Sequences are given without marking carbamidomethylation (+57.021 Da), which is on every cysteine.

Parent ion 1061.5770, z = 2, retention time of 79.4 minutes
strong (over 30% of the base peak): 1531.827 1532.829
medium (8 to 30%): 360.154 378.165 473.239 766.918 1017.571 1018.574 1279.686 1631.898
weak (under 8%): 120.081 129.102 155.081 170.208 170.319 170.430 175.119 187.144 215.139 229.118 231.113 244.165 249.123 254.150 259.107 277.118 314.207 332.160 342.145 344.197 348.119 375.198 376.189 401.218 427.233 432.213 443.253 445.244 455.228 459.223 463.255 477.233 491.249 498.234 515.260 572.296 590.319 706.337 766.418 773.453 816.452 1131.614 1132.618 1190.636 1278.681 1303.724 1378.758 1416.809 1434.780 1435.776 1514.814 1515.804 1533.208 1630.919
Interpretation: DYSLNLILDQVFESLKPK
How sure: tentative
Alternative assignments: none found
Peak identities:
  244.165 y2
  1190.636 y10
  1303.724 y11
  1416.809 y12
  706.337 b6
  129.102 y1-18
  348.119 b3-18
  120.081 imm(F)

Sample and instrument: Conditions of this sample: organism: Metallosphaera javensis and Candidatus Micrarchaeota ARM-1; material: whole cells; treatment: co-culture with symbiont ARM-1. The digestion used trypsin. Instrument: Orbitrap Exploris 480, HCD.